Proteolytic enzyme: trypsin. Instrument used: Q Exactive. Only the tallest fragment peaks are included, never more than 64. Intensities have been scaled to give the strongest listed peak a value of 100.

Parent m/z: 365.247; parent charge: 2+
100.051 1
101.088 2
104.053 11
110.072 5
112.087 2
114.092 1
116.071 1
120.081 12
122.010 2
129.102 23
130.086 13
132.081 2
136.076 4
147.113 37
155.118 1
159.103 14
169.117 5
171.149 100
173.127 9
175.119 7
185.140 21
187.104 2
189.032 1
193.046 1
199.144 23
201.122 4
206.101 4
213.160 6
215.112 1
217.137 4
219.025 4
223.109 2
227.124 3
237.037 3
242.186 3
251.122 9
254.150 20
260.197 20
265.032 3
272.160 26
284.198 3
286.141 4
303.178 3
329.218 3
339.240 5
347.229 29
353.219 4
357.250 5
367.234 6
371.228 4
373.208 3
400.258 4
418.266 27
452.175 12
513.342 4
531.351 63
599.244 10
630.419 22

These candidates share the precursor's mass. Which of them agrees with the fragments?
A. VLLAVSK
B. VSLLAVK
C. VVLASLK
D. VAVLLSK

Choose C, VVLASLK. Counting the matched b and y ions gives 3 for A, 3 for B, 7 for C and 3 for D.

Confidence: 0.99
Ion assignments: y1-H2O at 129.102 | y1-NH3 at 130.086 | y1 at 147.113 | a2 at 171.149 | b2 at 199.144 | y4-NH3 2+ at 201.122 | VL internal at 213.160 | y2-H2O at 242.186 | LAS-H2O internal at 254.150 | y2 at 260.197 | LAS internal at 272.160 | VLA internal at 284.198 | y3-H2O at 329.218 | y3 at 347.229 | VLAS internal at 371.228 | y4-H2O at 400.258 | y4 at 418.266 | y5-H2O at 513.342 | y5 at 531.351 | y6 at 630.419